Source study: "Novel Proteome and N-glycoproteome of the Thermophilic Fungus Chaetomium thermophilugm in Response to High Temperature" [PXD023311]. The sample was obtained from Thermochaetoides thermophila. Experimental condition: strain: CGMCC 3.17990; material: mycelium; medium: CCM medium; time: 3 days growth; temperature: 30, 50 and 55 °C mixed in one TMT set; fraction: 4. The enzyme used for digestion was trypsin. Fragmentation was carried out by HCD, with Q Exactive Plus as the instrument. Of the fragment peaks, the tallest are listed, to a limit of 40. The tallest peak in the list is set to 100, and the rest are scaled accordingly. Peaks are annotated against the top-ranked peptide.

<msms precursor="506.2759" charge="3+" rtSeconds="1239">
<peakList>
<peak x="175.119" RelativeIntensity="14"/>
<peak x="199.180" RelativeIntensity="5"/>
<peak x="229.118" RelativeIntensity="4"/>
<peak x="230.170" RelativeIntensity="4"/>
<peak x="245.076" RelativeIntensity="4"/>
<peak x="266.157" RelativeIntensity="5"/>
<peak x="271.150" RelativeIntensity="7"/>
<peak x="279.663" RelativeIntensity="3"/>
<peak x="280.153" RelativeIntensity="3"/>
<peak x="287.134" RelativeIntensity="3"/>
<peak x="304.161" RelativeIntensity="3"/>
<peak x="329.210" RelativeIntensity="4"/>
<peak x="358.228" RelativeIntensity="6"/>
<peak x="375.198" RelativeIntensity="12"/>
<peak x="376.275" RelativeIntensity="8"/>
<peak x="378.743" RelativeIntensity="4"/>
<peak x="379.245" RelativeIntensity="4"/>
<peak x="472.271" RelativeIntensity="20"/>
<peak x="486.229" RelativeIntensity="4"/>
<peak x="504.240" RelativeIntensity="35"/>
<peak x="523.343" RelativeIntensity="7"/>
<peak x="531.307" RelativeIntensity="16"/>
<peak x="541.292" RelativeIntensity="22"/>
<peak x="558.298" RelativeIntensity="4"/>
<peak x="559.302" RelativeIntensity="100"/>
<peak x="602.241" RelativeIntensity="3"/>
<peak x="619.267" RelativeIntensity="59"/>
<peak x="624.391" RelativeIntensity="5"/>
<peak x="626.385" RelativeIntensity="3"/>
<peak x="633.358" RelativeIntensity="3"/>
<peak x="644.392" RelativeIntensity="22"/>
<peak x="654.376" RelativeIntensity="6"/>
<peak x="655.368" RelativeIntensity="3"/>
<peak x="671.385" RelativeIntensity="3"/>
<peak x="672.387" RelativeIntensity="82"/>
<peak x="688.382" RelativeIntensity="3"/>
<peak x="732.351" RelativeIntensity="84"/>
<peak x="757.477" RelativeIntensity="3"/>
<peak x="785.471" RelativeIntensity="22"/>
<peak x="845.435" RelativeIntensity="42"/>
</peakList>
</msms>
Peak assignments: 175.119 y1, 229.118 internal-LD, 230.170 intact tag, 245.076 internal-DE, 287.134 y2-17, 304.161 y2, 358.228 b2, 375.198 y3, 472.271 b3, 486.229 y4-18, 504.240 y4, 531.307 a4, 541.292 b4-18, 559.302 b4, 602.241 y5-17, 619.267 y5, 644.392 a5, 654.376 b5-18, 672.387 b5, 732.351 y6, 757.477 a6, 785.471 b6, 845.435 y7
Sequence: (+229.16)-GANSLILDEAER
Estimated confidence: 99%
Could also be: -
Molecular formula: C61[13C]4H110N17[15N]O23 | Explained intensity: 89% | Cleavages seen: 10 of 11 | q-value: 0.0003 | Source protein: T-complex protein 1 subunit delta (CTHT_0054460, G0SBR0) | Protein positions: 409-420 | Precursor neutral mass: 1515.806 Da | Residues whose order the peaks leave open: G1-A2